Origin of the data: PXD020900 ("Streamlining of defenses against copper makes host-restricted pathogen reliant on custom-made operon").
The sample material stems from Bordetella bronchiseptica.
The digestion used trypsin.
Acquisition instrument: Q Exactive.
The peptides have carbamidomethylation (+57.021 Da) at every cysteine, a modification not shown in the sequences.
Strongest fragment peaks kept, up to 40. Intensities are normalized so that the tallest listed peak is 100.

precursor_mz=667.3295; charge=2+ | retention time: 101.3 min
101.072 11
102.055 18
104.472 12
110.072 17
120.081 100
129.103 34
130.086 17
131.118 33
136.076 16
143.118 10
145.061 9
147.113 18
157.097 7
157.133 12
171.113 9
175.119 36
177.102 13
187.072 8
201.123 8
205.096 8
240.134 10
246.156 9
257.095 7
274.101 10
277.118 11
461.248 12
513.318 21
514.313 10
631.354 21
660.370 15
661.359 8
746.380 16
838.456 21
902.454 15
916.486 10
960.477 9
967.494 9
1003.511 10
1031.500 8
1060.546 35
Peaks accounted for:
175.119: y1
246.156: y2
461.248: y5
631.354: y7
746.380: y8
916.486: y10
1003.511: y11
1060.546: y12
Sequence: LCGSGLDAVGSAAR
Conf.: 99%
Calculated monoisotopic mass: 1332.6456 Da
Precursor error: -0.9 ppm
Matched intensity: 22%
Backbone bonds with an ion: 8 of 13
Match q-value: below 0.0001
Source protein: Beta-ketoadipyl-CoA thiolase (pcaF, A0ABR4RCN1)
Order not shown by the fragments: L1-C2, G5-L6, A8-V9, G10-A12